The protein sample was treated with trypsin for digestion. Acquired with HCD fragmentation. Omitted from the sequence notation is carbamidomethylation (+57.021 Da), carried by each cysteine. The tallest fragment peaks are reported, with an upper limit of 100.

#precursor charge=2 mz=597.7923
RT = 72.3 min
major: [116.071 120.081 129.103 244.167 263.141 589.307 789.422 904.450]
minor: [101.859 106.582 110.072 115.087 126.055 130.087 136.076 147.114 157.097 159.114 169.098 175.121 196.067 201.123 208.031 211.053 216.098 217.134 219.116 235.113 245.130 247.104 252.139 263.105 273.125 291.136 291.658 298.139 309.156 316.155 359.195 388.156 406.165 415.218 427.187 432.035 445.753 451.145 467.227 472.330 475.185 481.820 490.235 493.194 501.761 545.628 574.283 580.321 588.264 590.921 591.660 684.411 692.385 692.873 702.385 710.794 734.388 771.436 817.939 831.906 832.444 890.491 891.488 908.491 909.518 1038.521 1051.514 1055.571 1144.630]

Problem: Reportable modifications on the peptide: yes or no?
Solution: Yes, it carries acetylation on the N-terminus.

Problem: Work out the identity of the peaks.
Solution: 147.114 is y_1 | 244.167 is y_2 | 359.195 is y_3 | 490.235 is y_4 | 589.307 is y_5 | 702.385 is y_6 | 789.422 is y_7 | 904.450 is y_8 | 1051.514 is y_9 | 291.136 is b_2 | 406.165 is b_3 | 493.194 is b_4 | 129.103 is y_1-H2O | 130.087 is y_1-NH3 | 273.125 is b_2-H2O | 388.156 is b_3-H2O | 475.185 is b_4-H2O | 588.264 is b_5-H2O | 116.071 is a_1 | 263.141 is a_2 | 201.123 is internal SI | 263.105 is internal FD | 298.139 is internal DSI-H2O | 316.155 is internal DSI | 415.218 is internal DSIV | 120.081 is immonium F

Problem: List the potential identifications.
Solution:
#1 (ac)-TFDSIVMDPK, high

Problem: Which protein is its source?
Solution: Protein disulfide-isomerase A4 (PDIA4, P13667), residues 534 to 543.